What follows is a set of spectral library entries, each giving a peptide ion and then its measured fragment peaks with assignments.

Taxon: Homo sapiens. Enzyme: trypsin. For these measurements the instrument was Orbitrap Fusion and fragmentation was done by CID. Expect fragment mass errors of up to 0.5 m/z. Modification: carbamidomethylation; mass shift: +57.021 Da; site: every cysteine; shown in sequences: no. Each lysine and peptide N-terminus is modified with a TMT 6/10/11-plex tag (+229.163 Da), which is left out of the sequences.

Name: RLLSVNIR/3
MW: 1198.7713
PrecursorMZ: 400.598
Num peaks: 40
175.2 150
193.7 76 b1^2+
287.2 133
299.0 274
301.2 67
328.6 93
329.3 189
339.2 61
342.0 68
343.3 208
350.8 285
356.2 109
372.3 344
375.0 74
376.2 70
378.8 69
382.3 130
383.2 89
385.0 117
385.6 95
386.2 191 b1
387.1 155
388.6 69
389.7 101
390.5 110
391.4 999
394.7 471 precursor-H2O^3+
419.1 78
456.9 512 b6^2+
458.2 99
482.3 140 b2-NH3
499.3 144 b2
501.3 89 y4
513.4 170 b7^2+
514.3 56
522.1 286
523.0 224
575.3 97
588.2 224 y5
701.3 101 y6
Confidence: 98%

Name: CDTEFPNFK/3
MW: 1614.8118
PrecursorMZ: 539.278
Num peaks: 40
212.2 27
230.3 21
246.1 30
359.3 195
367.9 999 y4^2+ or b4^2+
369.1 19
376.3 143 y1
377.3 22 y1 isotope
432.5 20
433.1 27
441.6 253 b5^2+ or y5^2+
482.6 21
490.3 60 b6^2+
506.0 33
507.2 22
512.8 25
516.3 20
518.2 64
521.3 72
522.2 36
523.3 128 y2
524.5 50 y2 isotope
525.3 25
527.5 88
530.5 148
533.4 50
612.3 32
620.8 163 b8^2+
637.2 52 y3
638.2 22 y3 isotope
686.0 117
702.4 29
717.4 45
731.1 70
734.2 91 y4
735.2 222 b4
736.4 28 b4 isotope
881.4 34 y5
882.2 423 b5
883.4 105 b5 isotope
Confidence: 99%

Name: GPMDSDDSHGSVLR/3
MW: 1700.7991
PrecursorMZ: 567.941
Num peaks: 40
334.8 354 y6^2+
360.8 114
378.4 486 y7^2+
426.9 81 y8-H2O^2+
433.0 61
435.9 332 y8^2+
474.3 160 y4 or b7^2+
515.3 116 b3
519.2 62
524.2 69
527.9 136 y10-H2O^2+
531.3 999 y5
532.4 213 y5 isotope
537.0 892 y10^2+
541.8 63
545.8 74
546.8 93
552.1 142
554.1 64
556.1 388
559.1 165
562.0 398 precursor-H2O^3+
577.3 92 b9-H2O^2+
586.4 135 b9^2+
614.9 128 b10^2+
630.3 512 b4
631.2 99 b4 isotope
658.4 91 b11^2+
668.3 196 y6
698.9 200 b12-H2O^2+
708.0 152 b12^2+
755.3 111 y7
764.4 187 b13^2+
772.3 66
774.3 76
832.2 216 b6
947.4 509 b7
1016.1 72
1034.1 213
1035.2 79
Confidence: 99%

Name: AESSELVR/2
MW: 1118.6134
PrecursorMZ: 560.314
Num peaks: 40
175.1 244 y1
230.2 213
301.2 107 b1
376.3 472
387.3 552 y3
430.3 306 b2
452.7 104
506.8 210
516.2 104 y4
517.3 111 b3
525.3 117
528.5 352
530.0 133
533.7 108
537.3 114
538.2 132
539.4 755
542.3 405
543.5 133
544.3 191
545.2 225
546.0 167
548.1 147
548.8 180
551.5 954 precursor-H2O^2+
554.2 126
604.4 124 b4
690.3 386 y6
695.5 151
705.3 132 a5
733.3 999 b5
819.2 220 y7
846.3 809 b6
890.3 164
945.5 734 b7
961.2 147
962.2 585
963.2 204
964.2 292
965.3 281
Confidence: 99%